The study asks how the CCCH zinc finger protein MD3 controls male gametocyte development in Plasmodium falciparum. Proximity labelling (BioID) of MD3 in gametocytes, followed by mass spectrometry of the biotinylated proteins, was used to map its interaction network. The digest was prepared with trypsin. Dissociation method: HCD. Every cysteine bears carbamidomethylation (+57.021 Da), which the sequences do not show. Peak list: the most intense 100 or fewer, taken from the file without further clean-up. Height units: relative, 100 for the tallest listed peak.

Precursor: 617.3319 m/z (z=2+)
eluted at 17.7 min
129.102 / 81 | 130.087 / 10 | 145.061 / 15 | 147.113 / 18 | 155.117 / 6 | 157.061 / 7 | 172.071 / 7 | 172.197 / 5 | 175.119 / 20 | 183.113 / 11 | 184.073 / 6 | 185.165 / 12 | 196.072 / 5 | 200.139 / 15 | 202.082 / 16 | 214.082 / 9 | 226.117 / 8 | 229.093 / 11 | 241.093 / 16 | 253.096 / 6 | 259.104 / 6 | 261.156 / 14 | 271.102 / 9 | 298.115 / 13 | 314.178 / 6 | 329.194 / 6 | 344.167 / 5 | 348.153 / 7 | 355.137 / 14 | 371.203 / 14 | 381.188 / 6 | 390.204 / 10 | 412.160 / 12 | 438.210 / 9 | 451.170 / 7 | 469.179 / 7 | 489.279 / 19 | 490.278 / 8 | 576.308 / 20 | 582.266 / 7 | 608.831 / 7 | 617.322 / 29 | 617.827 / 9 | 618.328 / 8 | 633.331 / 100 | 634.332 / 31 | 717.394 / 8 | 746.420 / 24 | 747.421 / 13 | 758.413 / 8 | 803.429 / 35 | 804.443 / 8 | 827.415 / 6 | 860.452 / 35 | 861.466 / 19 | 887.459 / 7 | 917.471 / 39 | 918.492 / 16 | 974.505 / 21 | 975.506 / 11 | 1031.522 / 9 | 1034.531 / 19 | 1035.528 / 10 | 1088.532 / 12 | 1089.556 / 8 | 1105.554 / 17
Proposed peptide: KAFELQQQNK
How sure: confident, 99%
PTMs: none | Chemical formula: C54H88N16O17 | Calculated monoisotopic mass: 1232.6513 Da | Explained intensity: 25% | Bond coverage: 7 of 9 | Precursor neutral mass: 1232.649 Da | Cleavage: one end was not made by the enzyme
Matched peaks: 147.113 y1 | 261.156 y2 | 758.413 y6 | 887.459 y7 | 1034.531 y8 | 1105.554 y9 | 200.139 b2 | 717.394 b6 | 129.102 y1-18 | 130.087 y1-17 | 371.203 y3-18 | 1088.532 y9-17 | 183.113 b2-17 | 329.194 b3-18 | 1035.528 y8 M+1